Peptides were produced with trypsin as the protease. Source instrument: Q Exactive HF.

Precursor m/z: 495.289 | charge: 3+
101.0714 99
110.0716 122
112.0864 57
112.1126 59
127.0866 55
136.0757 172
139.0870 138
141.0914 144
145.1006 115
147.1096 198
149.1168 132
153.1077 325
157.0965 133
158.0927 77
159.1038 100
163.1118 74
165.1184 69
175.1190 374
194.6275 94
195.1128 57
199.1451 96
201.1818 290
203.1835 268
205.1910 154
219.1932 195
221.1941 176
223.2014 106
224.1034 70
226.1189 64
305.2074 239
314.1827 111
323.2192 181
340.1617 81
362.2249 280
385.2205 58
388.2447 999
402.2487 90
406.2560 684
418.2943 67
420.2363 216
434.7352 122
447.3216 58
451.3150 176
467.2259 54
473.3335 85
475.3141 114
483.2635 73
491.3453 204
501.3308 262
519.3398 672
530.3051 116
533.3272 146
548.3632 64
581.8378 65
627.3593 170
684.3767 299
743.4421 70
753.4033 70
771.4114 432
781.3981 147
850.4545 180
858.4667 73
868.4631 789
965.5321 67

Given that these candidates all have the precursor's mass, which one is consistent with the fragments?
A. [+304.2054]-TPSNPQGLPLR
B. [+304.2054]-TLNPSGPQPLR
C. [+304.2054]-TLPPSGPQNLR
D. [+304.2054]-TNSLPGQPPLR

Option: C; peptide: [+304.2054]-TLPPSGPQNLR. Matching b and y ions: 2 for A, 5 for B, 13 for C and 2 for D.

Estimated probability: 99%
Peaks accounted for: 101.0714 is imm(Q) | 112.0864 is imm(R-NH3) | 158.0927 is y1-NH3 | 175.1190 is y1 | 195.1128 is PP internal | 226.1189 is PQ internal | 314.1827 is y5 2+ | 340.1617 is PQN internal | 385.2205 is y3-NH3 | 402.2487 is y3 | 406.2560 is b1 | 434.7352 is y8 2+ | 467.2259 is PSGPQ internal | 483.2635 is y9 2+ | 491.3453 is a2 | 501.3308 is b2-H2O | 519.3398 is b2 | 530.3051 is y4 | 627.3593 is y5 | 684.3767 is y6 | 753.4033 is y7-H2O | 771.4114 is y7 | 850.4545 is y8-H2O | 868.4631 is y8 | 965.5321 is y9